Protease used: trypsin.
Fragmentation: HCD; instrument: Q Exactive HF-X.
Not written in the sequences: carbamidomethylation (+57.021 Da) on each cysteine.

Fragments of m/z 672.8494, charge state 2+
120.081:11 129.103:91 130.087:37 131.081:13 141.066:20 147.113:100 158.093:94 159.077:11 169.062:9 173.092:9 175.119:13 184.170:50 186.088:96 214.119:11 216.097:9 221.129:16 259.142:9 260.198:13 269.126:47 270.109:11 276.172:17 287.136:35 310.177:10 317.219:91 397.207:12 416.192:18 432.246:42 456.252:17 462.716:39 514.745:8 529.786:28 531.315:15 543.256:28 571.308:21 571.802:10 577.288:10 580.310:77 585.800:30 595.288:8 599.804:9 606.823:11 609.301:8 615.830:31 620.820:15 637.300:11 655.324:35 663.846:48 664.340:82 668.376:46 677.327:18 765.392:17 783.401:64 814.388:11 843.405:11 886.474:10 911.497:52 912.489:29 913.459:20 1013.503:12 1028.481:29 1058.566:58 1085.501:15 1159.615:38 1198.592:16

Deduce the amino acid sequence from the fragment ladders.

The precursor at m/z 672.8494 with charge 2+ has a neutral mass of 1343.684 Da.

Beginning at water plus a proton (19.018), read the y ions from the C-terminus:
y1 147.113: +128.095 = K
y2 260.198: +113.085 = L/I
y3 317.219: +57.021 = G
y4 432.246: +115.027 = perhaps D
y5 531.315: +99.069 = V
y6 668.376: +137.061 = H
y7 783.401: +115.025 = D
y8 911.497: +128.096 = K
y9 1058.566: +147.069 = F
y10 1159.615: +101.049 = T
Delta (MH+ - last y): 185.08 = a gap that fits A + N, or G + Q (order open)

b series, reading in from the N-terminus, initial value a proton (1.007):
b2 186.088: +185.081 = a gap that fits A + N, or G + Q (order open)
b3 287.136: +101.048 = T
b(n) 677.327: +390.191 = residues not identified by this step
b(n) 814.388: +137.061 = H
b(n) 913.459: +99.071 = V
b(n) 1028.481: +115.022 = perhaps D
b(n) 1085.501: +57.020 = G
b(n) 1198.592: +113.091 = L/I
Mass difference, last b ion to MH+ minus H2O: 128.09 = K

What the steps support is <185.081>TFKDHV<115.022>GLK; they leave the rest open. L is written for L/I.

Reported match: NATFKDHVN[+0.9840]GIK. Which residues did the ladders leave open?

- NA: calculated 185.080, observed 185.081
- N[+0.9840]: calculated 115.027, observed 115.022
Its calculated mass is 1343.683 Da, and the precursor gives 1343.684.

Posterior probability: 0.99
What each peak is:
  120.081 F immonium
  129.103 y1-H2O
  130.087 y1-NH3
  147.113 y1
  158.093 a2
  169.062 b2-NH3
  173.092 int. AT
  186.088 b2
  259.142 a3
  260.198 y2
  269.126 b3-H2O
  270.109 b3-NH3
  276.172 int. FK
  287.136 b3
  317.219 y3
  416.192 b4-H2O
  432.246 y4
  456.252 y8++
  514.745 b9++
  529.786 y9++
  531.315 y5
  543.256 b10++
  571.308 y10-H2O++
  571.802 y10-NH3++
  580.310 y10++
  606.823 y11-H2O++
  615.830 y11++
  663.846 prec-H2O++
  664.340 prec-NH3++
  668.376 y6
  677.327 b6
  765.392 y7-H2O
  783.401 y7
  814.388 b7
  911.497 y8
  913.459 b8
  1028.481 b9
  1058.566 y9
  1085.501 b10
  1159.615 y10
  1198.592 b11